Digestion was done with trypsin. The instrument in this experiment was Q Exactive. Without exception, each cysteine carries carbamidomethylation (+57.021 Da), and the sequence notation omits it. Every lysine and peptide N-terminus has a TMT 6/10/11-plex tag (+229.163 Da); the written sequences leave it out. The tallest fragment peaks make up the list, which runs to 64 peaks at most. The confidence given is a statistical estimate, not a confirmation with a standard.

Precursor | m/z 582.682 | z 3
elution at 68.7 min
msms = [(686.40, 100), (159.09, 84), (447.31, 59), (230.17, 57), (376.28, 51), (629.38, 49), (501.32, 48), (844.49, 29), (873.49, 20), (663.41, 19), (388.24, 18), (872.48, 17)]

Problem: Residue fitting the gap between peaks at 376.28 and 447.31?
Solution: A gap of 71.03 fits alanine (A), residue mass 71.04.

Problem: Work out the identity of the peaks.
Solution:
376.28,y1
447.31,y2
388.24,b2
501.32,b3
629.38,b4
686.40,b5
872.48,b6
844.49,a6
159.09,imm W
230.17,intact tag

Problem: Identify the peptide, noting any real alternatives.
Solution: GTLQGWVLSQAK - 99%

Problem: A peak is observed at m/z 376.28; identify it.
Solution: m/z 376.28 is y1: the last residue (K), charge 1+.

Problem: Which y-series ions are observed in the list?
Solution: y1 and y2.

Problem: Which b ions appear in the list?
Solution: b2, b3, b4, b5 and b6.

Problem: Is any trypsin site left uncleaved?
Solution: The peptide contains none.